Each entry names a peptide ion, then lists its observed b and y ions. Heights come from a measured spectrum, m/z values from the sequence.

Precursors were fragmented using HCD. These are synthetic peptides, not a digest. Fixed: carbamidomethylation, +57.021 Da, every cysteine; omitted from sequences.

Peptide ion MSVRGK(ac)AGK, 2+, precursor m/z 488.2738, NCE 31
• 829.435 — 999 [b(8)]
• 772.413 — 699 [b(7)]
• 204.134 — 629 [y(2)]
• 147.113 — 470 [y(1)]
• 701.376 — 470 [b(6)]
• 844.500 — 470 [y(8)]
• 275.171 — 350 [y(3)]
• 422.754 — 330 [y(8)(2+)]
• 757.468 — 180 [y(7)]
• 502.298 — 160 [y(5)]
• 219.080 — 150 [b(2)]
• 474.249 — 150 [b(4)]
• 658.399 — 120 [y(6)]
• 351.192 — 110 [b(6)(2+)]
• 379.238 — 80 [y(7)(2+)]
• 531.271 — 70 [b(5)]
• 386.710 — 30 [b(7)(2+)]
• 415.221 — 30 [b(8)(2+)]
• 445.277 — 30 [y(4)]
• 329.703 — 10 [y(6)(2+)]

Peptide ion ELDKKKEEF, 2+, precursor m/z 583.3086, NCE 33
• 500.769 — 999 [b(8)(2+)]
• 923.483 — 646 [y(7)]
• 518.787 — 504 [y(8)(2+)]
• 680.361 — 474 [y(5)]
• 166.086 — 454 [y(1)]
• 404.732 — 424 [y(6)(2+)]
• 462.245 — 394 [y(7)(2+)]
• 808.456 — 383 [y(6)]
• 552.266 — 353 [y(4)]
• 243.134 — 121 [b(2)]
• 871.488 — 121 [b(7)]
• 614.351 — 101 [b(5)]
• 436.248 — 81 [b(7)(2+)]
• 1000.531 — 71 [b(8)]
• 295.129 — 61 [y(2)]
• 358.161 — 50 [b(3)]

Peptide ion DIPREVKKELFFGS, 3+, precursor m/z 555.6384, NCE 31
• 718.898 — 999 [y(12)(2+)]
• 678.388 — 839 [b(11)(2+)]
• 163.071 — 689 [y(2)]
• 751.922 — 689 [b(12)(2+)]
• 106.050 — 679 [y(1)]
• 780.433 — 480 [b(13)(2+)]
• 710.383 — 370 [b(6)]
• 229.118 — 270 [b(2)]
• 604.854 — 230 [b(10)(2+)]
• 611.315 — 180 [b(5)]
• 310.140 — 170 [y(3)]
• 548.311 — 120 [b(9)(2+)]
• 838.478 — 110 [b(7)]
• 482.272 — 100 [b(4)]
• 527.800 — 70 [y(9)(2+)]
• 670.372 — 60 [y(11)(2+)]
• 827.430 — 50 [y(7)]
• 483.790 — 40 [b(8)(2+)]
• 457.208 — 30 [y(4)]
• 955.525 — 30 [y(8)]

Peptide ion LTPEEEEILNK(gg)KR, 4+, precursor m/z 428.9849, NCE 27
• 500.267 — 999 [y(11)(3+)]
• 507.806 — 569 [y(7)(2+)]
• 386.743 — 539 [y(5)(2+)]
• 443.285 — 539 [y(6)(2+)]
• 215.139 — 280 [b(2)]
• 572.328 — 270 [y(8)(2+)]
• 659.395 — 270 [y(4)]
• 636.849 — 230 [y(9)(2+)]
• 701.370 — 200 [y(10)(2+)]
• 772.479 — 160 [y(5)]
• 330.201 — 130 [y(4)(2+)]
• 545.352 — 90 [y(3)]
• 441.234 — 80 [b(4)]
• 303.214 — 70 [y(2)]
• 570.277 — 70 [b(5)]
• 175.119 — 60 [y(1)]
• 533.949 — 50 [y(12)(3+)]
• 699.320 — 40 [b(6)]
• 295.859 — 20 [y(6)(3+)]
• 828.362 — 20 [b(7)]
• 885.563 — 20 [y(6)]
• 273.180 — 10 [y(3)(2+)]
• 749.897 — 10 [y(11)(2+)]
• 1014.605 — 10 [y(7)]

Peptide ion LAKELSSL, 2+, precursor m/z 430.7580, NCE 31
• 132.102 — 999 [y(1)]
• 219.134 — 619 [y(2)]
• 676.388 — 430 [y(6)]
• 747.425 — 390 [y(7)]
• 442.266 — 350 [b(4)]
• 185.128 — 160 [b(2)]
• 555.350 — 150 [b(5)]
• 729.414 — 140 [b(7)]
• 642.382 — 120 [b(6)]
• 313.223 — 70 [b(3)]
• 306.166 — 50 [y(3)]
• 365.211 — 40 [b(7)(2+)]

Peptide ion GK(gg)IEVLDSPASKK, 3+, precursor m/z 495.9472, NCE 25
• 641.362 — 999 [b(5)]
• 732.389 — 917 [y(7)]
• 593.838 — 903 [y(11)(2+)]
• 530.330 — 671 [y(5)]
• 309.184 — 575 [y(6)(2+)]
• 617.362 — 397 [y(6)]
• 542.293 — 370 [b(4)]
• 265.668 — 342 [y(5)(2+)]
• 845.473 — 328 [y(8)]
• 869.473 — 301 [b(7)]
• 537.295 — 219 [y(10)(2+)]
• 300.167 — 192 [b(2)]
• 423.240 — 178 [y(8)(2+)]
• 413.251 — 164 [b(3)]
• 147.113 — 151 [y(1)]
• 366.698 — 137 [y(7)(2+)]
• 433.277 — 123 [y(4)]
• 754.446 — 123 [b(6)]
• 472.774 — 110 [y(9)(2+)]
• 435.240 — 82 [b(7)(2+)]
• 714.906 — 82 [y(12)(2+)]
• 956.505 — 82 [b(8)]
• 944.541 — 68 [y(9)]

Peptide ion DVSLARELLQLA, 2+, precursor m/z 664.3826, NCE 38
• 203.139 — 999 [y(2)]
• 215.103 — 979 [b(2)]
• 997.568 — 909 [b(9)]
• 884.484 — 879 [b(8)]
• 771.400 — 759 [b(7)]
• 1125.626 — 699 [b(10)]
• 302.135 — 390 [b(3)]
• 642.357 — 350 [b(6)]
• 913.547 — 250 [y(8)]
• 1113.663 — 250 [y(10)]
• 842.509 — 130 [y(7)]
• 415.219 — 80 [b(4)]
• 1026.631 — 80 [y(9)]
• 486.256 — 70 [b(5)]
• 331.198 — 50 [y(3)]
• 386.203 — 40 [b(7)(2+)]
• 442.745 — 20 [b(8)(2+)]

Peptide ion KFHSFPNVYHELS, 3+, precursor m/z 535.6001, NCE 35
• 110.071 — 999 [immonium H]
• 647.330 — 440 [b(5)]
• 629.312 — 420 [b(10)(2+)]
• 106.050 — 310 [y(1)]
• 485.235 — 300 [y(4)]
• 648.299 — 300 [y(5)]
• 413.230 — 250 [b(3)]
• 479.735 — 220 [y(8)(2+)]
• 500.262 — 220 [b(4)]
• 324.169 — 200 [b(5)(2+)]
• 479.251 — 170 [b(8)(2+)]
• 219.134 — 150 [y(2)]
• 958.463 — 150 [y(8)]
• 858.426 — 140 [b(7)]
• 372.695 — 130 [b(6)(2+)]
• 1120.557 — 130 [b(9)]
• 429.716 — 120 [b(7)(2+)]
• 861.410 — 120 [y(7)]
• 693.833 — 110 [b(11)(2+)]
• 747.367 — 110 [y(6)]
• 957.494 — 90 [b(8)]
• 250.634 — 80 [b(4)(2+)]
• 276.171 — 80 [b(2)]
• 560.782 — 70 [b(9)(2+)]
• 744.383 — 20 [b(6)]
• 1105.531 — 20 [y(9)]